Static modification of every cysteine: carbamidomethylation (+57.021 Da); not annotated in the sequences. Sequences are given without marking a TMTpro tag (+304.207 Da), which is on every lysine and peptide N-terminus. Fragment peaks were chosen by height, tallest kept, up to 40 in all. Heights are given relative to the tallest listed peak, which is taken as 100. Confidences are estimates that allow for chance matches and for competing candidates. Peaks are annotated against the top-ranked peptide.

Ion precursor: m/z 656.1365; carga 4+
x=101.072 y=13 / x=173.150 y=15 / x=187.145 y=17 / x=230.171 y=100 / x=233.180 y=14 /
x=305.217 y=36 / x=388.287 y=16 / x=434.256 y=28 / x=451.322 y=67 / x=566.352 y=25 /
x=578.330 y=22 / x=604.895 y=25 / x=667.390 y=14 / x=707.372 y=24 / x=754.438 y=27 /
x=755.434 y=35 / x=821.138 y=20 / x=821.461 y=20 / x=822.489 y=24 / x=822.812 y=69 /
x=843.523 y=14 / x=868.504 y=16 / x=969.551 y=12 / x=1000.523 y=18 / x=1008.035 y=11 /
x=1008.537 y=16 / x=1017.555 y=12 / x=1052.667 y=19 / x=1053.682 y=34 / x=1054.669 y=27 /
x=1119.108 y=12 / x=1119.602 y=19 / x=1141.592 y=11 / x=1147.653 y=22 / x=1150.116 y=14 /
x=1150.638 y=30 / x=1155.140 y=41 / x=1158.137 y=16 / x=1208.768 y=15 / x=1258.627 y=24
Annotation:
451.32	y1+ +K
566.35	y2+ +D
1208.77	y5+ +PLK
604.90	y5++
434.26	b1+ +E
578.33	b5++
707.37	b7++ +EE
305.22	intact tag
Candidate: ESSKDEEPLKDK
Match confidence: strong
Share of listed intensity explained: 24% | Bonds covered: 5 of 11 | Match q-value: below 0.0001 | From protein: Microtubule-associated protein 2 (Map2, P20357) | Residues: 363-374 | Species: Mus musculus

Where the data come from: Taxonomy: Mus musculus. Recorded for this sample: material: medial prefrontal cortex. Proteolytic enzyme: trypsin. The instrument was Orbitrap Fusion Lumos.